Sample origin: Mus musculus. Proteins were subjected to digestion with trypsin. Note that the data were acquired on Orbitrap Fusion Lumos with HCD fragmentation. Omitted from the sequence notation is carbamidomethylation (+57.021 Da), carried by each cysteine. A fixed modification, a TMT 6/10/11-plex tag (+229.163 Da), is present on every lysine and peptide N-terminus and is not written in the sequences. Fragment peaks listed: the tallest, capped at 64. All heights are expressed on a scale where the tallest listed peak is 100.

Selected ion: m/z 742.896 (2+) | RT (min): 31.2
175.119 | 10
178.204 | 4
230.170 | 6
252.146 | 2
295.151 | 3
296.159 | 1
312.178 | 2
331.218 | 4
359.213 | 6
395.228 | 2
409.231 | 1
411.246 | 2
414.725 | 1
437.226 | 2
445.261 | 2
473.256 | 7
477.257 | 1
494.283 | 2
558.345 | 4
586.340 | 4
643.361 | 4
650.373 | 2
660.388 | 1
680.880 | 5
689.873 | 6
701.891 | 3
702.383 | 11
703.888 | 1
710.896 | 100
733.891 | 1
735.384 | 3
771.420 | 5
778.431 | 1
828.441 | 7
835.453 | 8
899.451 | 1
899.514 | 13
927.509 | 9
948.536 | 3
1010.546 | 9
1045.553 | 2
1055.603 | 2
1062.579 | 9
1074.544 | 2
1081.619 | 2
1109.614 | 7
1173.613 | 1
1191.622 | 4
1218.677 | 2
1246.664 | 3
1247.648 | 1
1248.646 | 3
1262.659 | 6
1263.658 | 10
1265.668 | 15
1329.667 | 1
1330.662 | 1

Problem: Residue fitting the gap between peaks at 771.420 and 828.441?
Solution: gap=57.021; residue=glycine (G); residue mass=57.021

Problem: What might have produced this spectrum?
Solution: ENLGQGVM(ox)VHR (very strong, 99%)

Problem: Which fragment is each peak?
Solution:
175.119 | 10 y1
178.204 | 4 unassigned
230.170 | 6 tag ion
252.146 | 2 unassigned
295.151 | 3 y2-NH3
296.159 | 1 unassigned
312.178 | 2 y2
331.218 | 4 a1
359.213 | 6 b1
395.228 | 2 unassigned
409.231 | 1 unassigned
411.246 | 2 y3
414.725 | 1 unassigned
437.226 | 2 unassigned
445.261 | 2 a2
473.256 | 7 b2
477.257 | 1 unassigned
494.283 | 2 y4-CH4SO
558.345 | 4 a3
586.340 | 4 b3
643.361 | 4 b4
650.373 | 2 y6-CH4SO
660.388 | 1 unassigned
680.880 | 5 unassigned
689.873 | 6 unassigned
701.891 | 3 unassigned
702.383 | 11 unassigned
703.888 | 1 unassigned
710.896 | 100 p-CH4SO²⁺
733.891 | 1 p-H2O²⁺
735.384 | 3 unassigned
771.420 | 5 b5
778.431 | 1 y7-CH4SO
828.441 | 7 b6
835.453 | 8 y8-CH4SO
899.451 | 1 y8
899.514 | 13 a7
927.509 | 9 b7
948.536 | 3 y9-CH4SO
1010.546 | 9 b8-CH4SO
1045.553 | 2 unassigned
1055.603 | 2 unassigned
1062.579 | 9 y10-CH4SO
1074.544 | 2 b8
1081.619 | 2 unassigned
1109.614 | 7 b9-CH4SO
1173.613 | 1 b9
1191.622 | 4 unassigned
1218.677 | 2 unassigned
1246.664 | 3 unassigned
1247.648 | 1 unassigned
1248.646 | 3 unassigned
1262.659 | 6 unassigned
1263.658 | 10 unassigned
1265.668 | 15 unassigned
1329.667 | 1 unassigned
1330.662 | 1 unassigned

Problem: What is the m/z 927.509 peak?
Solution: Assignment for m/z 927.509: b7, i.e. the first 7 residues (ENLGQGV), charge 1+.

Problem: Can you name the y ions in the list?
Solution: y1, y2, y3 and y8.

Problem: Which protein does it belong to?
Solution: Epoxide hydrolase 1 (Ephx1, Q9D379), residues 376 to 386.

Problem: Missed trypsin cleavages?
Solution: Zero missed sites.